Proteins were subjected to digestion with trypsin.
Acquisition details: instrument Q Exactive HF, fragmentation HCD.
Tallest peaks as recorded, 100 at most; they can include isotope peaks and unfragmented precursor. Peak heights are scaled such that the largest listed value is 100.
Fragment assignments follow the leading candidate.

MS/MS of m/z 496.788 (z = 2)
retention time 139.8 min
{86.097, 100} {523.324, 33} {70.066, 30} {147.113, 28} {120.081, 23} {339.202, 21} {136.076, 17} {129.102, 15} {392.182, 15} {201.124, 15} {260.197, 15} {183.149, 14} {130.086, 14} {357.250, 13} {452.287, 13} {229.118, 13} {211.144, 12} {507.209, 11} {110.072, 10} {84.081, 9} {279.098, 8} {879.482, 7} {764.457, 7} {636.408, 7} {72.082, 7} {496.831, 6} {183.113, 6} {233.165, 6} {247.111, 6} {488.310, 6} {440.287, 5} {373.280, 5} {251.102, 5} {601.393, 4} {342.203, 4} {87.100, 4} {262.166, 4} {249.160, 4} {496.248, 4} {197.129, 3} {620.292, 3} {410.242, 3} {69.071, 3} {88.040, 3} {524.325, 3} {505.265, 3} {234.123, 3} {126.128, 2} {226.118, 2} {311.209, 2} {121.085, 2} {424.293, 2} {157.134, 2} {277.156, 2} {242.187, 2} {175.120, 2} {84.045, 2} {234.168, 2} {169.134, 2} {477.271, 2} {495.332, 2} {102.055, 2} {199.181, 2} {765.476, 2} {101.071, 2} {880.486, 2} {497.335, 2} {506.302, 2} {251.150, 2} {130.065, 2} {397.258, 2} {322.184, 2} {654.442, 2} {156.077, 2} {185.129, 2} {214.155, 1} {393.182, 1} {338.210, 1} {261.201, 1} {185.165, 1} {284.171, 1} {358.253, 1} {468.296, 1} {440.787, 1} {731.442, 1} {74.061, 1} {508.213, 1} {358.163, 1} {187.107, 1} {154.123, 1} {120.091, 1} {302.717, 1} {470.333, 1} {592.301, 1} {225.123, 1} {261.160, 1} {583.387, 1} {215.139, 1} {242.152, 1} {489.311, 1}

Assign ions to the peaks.
84.081 imm(K-NH3), 86.097 imm(L/I), 87.100 imm(L/I) isotope, 88.040 imm(D), 129.102 y1-H2O, 130.086 y1-NH3, 136.076 imm(Y), 147.113 y1, 201.124 a2, 229.118 b2, 242.187 y2-H2O, 249.160 internal YL-CO, 251.102 internal DY-CO, 260.197 y2, 261.201 y2 isotope, 277.156 internal YL, 279.098 internal DY, 342.203 internal LDI, 373.280 y3, 392.182 b3, 393.182 b3 isotope, 477.271 a4, 488.310 y4, 489.311 y4 isotope, 505.265 b4, 507.209 internal DYLD, 508.213 internal DYLD isotope, 583.387 y5-H2O, 592.301 a5, 601.393 y5, 620.292 b5, 764.457 y6, 879.482 y7, 880.486 y7 isotope

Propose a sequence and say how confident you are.
1. IDYLDILK [0.99]

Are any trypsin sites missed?
It has none.

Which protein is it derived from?
ANK_REP_REGION domain-containing protein (CELE_F22G12.4, O45398, Caenorhabditis elegans), residues 9 to 16.

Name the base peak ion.
The peak at m/z 86.097 is imm(L/I): the immonium ion of leucine or isoleucine.